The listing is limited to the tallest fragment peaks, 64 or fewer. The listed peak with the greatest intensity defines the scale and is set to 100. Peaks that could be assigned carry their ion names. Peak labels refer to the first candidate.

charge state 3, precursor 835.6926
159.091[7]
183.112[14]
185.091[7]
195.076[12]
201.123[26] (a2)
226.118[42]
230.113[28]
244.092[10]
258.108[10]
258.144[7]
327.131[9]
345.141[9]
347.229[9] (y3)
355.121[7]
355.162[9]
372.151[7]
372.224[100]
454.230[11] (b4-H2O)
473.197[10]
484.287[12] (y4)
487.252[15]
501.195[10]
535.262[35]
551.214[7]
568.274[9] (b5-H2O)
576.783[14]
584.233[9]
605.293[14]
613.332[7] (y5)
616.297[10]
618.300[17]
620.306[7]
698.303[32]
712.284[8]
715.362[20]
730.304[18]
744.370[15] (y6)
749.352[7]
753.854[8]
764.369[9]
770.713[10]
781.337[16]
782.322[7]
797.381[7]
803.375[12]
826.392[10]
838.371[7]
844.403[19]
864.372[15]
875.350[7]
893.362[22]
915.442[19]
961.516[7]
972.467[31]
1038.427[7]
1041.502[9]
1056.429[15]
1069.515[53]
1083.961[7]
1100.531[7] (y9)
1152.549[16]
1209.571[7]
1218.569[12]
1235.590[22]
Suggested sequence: EVDKNLKES[Phospho]S[Phospho]DENLMEHSLK
Conf.: fairly confident
Modified residues: phosphorylation on S9 and phosphorylation on S10 | Molecular formula: C97H163N27O44P2S | Theoretical neutral mass: 2504.0543 Da | Explained intensity: 10% | Bonds covered: 5 of 19 | Protein: Bone morphogenetic protein receptor type-2 (Bmpr2, O35607) | Observed mass: 2504.056 Da

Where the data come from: The sample material stems from Mus musculus. Sample details: strain: C57; material: sensorimotor cortex homogenate; treatment: alpha-synuclein preformed fibrils; time: 3 months post-injection; extract: phosphopeptide enrichment (PolyMAC). Digestion protease: trypsin. Acquired on Orbitrap Fusion Lumos with HCD.